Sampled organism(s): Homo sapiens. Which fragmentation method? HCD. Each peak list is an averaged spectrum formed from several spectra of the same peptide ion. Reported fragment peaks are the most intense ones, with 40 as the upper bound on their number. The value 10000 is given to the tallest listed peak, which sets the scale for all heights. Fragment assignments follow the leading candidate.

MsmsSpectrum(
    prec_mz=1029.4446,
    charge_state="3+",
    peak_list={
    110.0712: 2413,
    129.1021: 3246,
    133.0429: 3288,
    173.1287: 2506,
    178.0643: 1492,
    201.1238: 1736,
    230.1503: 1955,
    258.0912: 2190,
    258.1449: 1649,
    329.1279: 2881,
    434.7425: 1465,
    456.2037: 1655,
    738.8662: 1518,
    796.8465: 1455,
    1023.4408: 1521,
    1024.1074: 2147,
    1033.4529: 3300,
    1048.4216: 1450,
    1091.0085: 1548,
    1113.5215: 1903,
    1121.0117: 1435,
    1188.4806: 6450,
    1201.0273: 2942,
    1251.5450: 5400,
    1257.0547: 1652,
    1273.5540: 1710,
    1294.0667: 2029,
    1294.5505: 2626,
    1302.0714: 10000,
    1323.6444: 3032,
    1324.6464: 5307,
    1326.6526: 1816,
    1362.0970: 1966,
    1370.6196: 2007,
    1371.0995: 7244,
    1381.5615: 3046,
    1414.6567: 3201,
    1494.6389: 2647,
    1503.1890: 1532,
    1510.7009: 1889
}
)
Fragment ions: 110.07 is Imm-H | 133.04 is Imm-C(cam) | 329.13 is b3-H2O | 796.85 is b13++ | 1023.44 is precursor-H2O+++ | 1033.45 is y9 | 1121.01 is y19++ | 1201.03 is y20++ | 1251.55 is y21++ | 1294.55 is y11 | 1302.07 is y22++ | 1362.10 is y23-NH3++ | 1370.62 is y23++ | 1381.56 is y12 | 1494.64 is y13
Ranking:
#1 VSC(+57.02)HTTC(+57.02)YRPAC(+57.02)VISTC(+57.02)PRPVC(+57.02)C(+57.02)ASS, probability 0.90
Mods: carbamidomethylation on C3, carbamidomethylation on C7, carbamidomethylation on C12, carbamidomethylation on C17, carbamidomethylation on C22 and carbamidomethylation on C23 | Theoretical neutral mass: 3085.3119 Da | Explained intensity: 43% | Backbone bonds with an ion: 9 of 25 | Protein: Keratin-associated protein 4-8 (KRTAP4-8, Q9BYQ9) | Location: 158-183 | Taxon: Homo sapiens